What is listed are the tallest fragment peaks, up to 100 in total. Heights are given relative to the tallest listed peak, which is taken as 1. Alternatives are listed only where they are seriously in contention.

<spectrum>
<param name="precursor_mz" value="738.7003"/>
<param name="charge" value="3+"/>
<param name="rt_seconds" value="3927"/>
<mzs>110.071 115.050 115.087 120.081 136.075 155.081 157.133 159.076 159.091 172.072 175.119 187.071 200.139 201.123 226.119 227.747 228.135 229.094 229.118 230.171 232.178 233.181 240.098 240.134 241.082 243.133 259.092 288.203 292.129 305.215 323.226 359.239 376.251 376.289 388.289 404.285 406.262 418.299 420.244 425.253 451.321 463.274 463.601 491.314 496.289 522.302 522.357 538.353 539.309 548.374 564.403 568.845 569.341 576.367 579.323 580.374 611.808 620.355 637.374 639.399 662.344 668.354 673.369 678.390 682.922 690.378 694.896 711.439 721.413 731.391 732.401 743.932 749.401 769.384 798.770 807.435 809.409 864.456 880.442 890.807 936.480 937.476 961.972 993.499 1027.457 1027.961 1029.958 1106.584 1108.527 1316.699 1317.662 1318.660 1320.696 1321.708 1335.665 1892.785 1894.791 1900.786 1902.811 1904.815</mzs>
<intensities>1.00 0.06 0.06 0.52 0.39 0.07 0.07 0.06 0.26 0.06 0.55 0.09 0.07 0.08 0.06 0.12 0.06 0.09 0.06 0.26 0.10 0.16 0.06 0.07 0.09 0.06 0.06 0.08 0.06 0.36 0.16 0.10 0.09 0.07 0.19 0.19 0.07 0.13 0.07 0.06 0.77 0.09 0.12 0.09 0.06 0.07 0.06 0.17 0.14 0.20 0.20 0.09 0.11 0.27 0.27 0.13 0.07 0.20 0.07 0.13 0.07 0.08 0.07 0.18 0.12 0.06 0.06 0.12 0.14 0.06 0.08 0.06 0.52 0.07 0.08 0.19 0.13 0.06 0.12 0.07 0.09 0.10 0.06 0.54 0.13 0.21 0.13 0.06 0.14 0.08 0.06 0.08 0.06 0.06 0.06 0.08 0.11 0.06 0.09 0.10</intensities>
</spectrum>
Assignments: 136.075 is imm Y, 175.119 is y1, 229.094 is internal GGN, 288.203 is y2, 292.129 is internal GYA, 305.215 is intact tag, 359.239 is y3, 376.289 is a1, 404.285 is b1, 491.314 is b2, 522.302 is y4, 579.323 is y5, 620.355 is b3, 678.390 is y6, 731.391 is b4-H2O, 749.401 is b4, 807.435 is y7, 880.442 is b5, 936.480 is y8, 937.476 is y8 M+1, 993.499 is y9, 1106.584 is y10, 1108.527 is b8
Matches:
- (tmtpro)-VSEEMGGNLGEEVGYAIR (confidence 0.90)
Mods: a TMTpro tag on the N-terminus
Formula: C88[13C]7H153N23[15N]2O33S
Theoretical neutral mass: 2213.0959 Da
Error: -7.6 ppm
Explained intensity: 32%
Backbone bonds with an ion: 15 of 17
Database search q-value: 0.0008
From protein: Pre-mRNA-splicing factor ATP-dependent RNA helicase PRP16 (DHX38, Q92620)
Residues: 597-614
Organism: Homo sapiens
Order taken from the database: G6-N8

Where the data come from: Organism(s): Homo sapiens. The sample: material: cells. The enzyme used for digestion was trypsin. Tandem mass spectra were obtained by HCD.